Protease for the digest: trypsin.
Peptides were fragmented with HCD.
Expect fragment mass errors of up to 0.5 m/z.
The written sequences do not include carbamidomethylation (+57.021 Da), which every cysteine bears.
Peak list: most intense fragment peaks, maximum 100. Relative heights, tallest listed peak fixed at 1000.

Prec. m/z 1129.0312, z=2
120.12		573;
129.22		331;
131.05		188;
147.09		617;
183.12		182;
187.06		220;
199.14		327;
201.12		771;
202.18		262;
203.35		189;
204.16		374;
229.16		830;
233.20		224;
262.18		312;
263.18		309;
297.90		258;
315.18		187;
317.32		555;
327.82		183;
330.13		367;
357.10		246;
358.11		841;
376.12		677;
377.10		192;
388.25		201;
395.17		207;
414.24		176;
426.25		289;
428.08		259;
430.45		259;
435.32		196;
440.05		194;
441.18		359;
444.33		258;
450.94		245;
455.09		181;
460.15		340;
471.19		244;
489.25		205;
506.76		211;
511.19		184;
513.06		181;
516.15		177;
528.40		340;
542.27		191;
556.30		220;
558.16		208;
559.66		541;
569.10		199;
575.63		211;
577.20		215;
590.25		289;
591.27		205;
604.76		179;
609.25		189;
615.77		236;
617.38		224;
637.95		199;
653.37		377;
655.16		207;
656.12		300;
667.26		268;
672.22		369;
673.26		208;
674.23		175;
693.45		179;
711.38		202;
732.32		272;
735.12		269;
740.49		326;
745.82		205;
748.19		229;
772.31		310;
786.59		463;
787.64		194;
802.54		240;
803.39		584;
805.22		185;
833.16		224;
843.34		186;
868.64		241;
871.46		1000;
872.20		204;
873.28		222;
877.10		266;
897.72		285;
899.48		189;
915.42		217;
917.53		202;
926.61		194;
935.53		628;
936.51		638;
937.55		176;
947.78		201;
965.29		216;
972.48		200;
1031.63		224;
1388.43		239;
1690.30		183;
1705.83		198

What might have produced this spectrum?
1. EVFLSNLEETCPM[+15.9949]TCILGK (confident)

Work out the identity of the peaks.
b3-H2O	358.11
b2	229.16
a2	201.12
b3	376.12
y8	935.53
y1	147.09
b7	803.39
imm(F)	120.12
y3	317.32
y2	204.16
y1-H2O	129.22
y4	430.45
b4-H2O	471.19
b8-NH3	915.42
b4	489.25
b3 iso1	377.10

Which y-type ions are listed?
y1, y2, y3, y4 and y8.

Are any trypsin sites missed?
Zero.

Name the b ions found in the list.
b2, b3, b4 and b7.